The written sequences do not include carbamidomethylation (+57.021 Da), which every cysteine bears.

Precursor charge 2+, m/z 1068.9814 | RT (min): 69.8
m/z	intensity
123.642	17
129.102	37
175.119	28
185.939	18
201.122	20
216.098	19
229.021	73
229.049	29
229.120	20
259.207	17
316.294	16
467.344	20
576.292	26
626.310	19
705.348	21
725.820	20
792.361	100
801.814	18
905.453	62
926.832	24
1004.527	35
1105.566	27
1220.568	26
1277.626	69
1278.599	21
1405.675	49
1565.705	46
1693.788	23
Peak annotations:
m/z 175.119: y1
m/z 201.122: a2
m/z 216.098: internal SQ
m/z 229.120: b2
m/z 576.292: y4
m/z 705.348: y5
m/z 792.361: y6
m/z 905.453: y7
m/z 1004.527: y8
m/z 1105.566: y9
m/z 1277.626: y11
m/z 1405.675: y12
m/z 1565.705: y13
m/z 1693.788: y14
First choice: DLSQQCQGDTVISECLQR (almost certain, 99%)
Formula: C84H141N27O34S2
Monoisotopic mass: 2135.9576 Da
Precursor mass error: -4.4 ppm
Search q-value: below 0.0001
Protein match: Arf-GAP with coiled-coil, ANK repeat and PH domain-containing protein 3 (ACAP3, Q96P50)
Position in protein: 63-80
Order not fixed by the main ion series: D1-L2, S3-Q4, G8-D9, C15-Q17

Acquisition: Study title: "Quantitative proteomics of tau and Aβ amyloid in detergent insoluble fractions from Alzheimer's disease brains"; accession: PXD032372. The sample was sourced from Homo sapiens. Experimental condition: material: frontal cortex; clinical group: Alzheimer's disease. Cleaved with trypsin. Which instrument and fragmentation? Orbitrap Eclipse and HCD.